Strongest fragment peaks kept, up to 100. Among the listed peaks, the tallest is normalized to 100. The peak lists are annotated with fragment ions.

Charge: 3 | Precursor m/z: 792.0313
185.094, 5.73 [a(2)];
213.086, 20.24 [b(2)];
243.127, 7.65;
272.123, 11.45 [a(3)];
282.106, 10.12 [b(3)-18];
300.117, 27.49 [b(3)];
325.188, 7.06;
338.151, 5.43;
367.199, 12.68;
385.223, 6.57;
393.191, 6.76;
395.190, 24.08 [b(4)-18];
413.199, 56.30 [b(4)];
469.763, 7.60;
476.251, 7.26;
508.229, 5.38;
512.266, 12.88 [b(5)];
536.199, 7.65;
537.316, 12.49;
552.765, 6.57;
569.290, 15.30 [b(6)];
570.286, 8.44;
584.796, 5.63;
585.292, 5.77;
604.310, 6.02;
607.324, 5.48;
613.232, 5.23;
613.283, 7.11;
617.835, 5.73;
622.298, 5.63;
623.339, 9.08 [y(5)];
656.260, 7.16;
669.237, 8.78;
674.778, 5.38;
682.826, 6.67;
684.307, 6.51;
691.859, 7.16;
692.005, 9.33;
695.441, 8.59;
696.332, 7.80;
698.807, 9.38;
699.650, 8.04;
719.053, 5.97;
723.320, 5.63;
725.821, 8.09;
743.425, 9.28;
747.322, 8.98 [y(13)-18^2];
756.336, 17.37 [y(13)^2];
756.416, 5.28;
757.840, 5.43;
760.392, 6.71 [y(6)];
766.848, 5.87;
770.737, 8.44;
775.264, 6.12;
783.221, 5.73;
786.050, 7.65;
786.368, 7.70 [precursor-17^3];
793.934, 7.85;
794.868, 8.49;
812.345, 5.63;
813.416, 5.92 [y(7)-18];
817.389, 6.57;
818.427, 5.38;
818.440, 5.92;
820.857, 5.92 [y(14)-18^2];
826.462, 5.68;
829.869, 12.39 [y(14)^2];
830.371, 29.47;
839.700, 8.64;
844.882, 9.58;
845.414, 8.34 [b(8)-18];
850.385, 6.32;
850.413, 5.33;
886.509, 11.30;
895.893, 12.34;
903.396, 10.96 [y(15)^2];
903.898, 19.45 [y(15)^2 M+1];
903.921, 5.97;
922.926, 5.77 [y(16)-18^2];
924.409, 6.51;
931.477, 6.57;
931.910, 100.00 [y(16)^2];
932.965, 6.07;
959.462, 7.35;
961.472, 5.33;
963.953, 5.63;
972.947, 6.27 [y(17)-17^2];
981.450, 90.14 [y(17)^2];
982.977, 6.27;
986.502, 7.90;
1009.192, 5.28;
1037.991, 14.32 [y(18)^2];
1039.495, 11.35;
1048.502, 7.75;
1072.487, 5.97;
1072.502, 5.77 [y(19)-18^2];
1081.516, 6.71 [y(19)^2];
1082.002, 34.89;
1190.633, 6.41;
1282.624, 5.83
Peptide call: (+26.02)-DASIVGFFDDSFSEAHSEFLK [low, 40%]
Neutral mass: 2373.072 Da

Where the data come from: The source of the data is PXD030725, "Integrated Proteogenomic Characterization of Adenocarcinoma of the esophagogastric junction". Source organism: Homo sapiens. Recorded for this sample: material: esophagogastric junction tissue. enzyme=trypsin. The measurements were made on autoflex.